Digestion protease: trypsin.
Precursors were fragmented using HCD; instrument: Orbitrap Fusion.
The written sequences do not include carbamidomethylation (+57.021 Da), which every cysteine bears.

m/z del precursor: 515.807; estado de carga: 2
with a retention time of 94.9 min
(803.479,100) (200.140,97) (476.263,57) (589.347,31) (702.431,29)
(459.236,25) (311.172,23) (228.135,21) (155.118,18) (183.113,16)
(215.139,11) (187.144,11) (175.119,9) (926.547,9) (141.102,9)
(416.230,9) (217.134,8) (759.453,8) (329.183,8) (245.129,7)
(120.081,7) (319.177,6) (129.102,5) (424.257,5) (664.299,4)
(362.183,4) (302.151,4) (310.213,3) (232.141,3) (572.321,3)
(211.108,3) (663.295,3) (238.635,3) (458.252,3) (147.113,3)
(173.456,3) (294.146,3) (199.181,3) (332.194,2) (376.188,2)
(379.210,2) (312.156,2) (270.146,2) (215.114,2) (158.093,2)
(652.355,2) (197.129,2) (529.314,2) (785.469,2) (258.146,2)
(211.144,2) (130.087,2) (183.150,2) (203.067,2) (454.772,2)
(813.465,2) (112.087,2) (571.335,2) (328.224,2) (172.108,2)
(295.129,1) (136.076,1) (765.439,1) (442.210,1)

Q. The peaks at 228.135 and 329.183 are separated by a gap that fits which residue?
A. The gap amounts to 101.048; the matching residue is threonine (T) at residue mass 101.048.

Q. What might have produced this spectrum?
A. NITIIPFGR
Estimated probability: 99%

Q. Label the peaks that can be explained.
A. R-NH3 immonium = 112.087 | F immonium = 120.081 | y1-NH3 = 158.093 | y1 = 175.119 | internal-IP-CO = 183.150 | internal-IT-CO = 187.144 | internal-IT-H2O = 197.129 | a2 = 200.140 | b2-NH3 = 211.108 | internal-IP = 211.144 | y2-NH3 = 215.114 | internal-IT = 215.139 | internal-PF-CO = 217.134 | b2 = 228.135 | y2 = 232.141 | y4++ = 238.635 | internal-PF = 245.129 | internal-PFG = 302.151 | internal-ITI-H2O = 310.213 | b3-H2O = 311.172 | b3-NH3 = 312.156 | internal-ITI = 328.224 | b3 = 329.183 | y3-NH3 = 362.183 | y3 = 379.210 | b4-H2O = 424.257 | y4-H2O = 458.252 | y4-NH3 = 459.236 | y4 = 476.263 | y5-NH3 = 572.321 | y5 = 589.347 | y6 = 702.431 | y7-H2O = 785.469 | y7 = 803.479

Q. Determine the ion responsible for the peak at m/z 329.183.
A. The peak at m/z 329.183 belongs to b3, i.e. the first 3 residues (NIT), charge 1+.

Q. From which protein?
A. ATP synthase gamma chain (atpG, Q8RGE1), residues 111 to 119.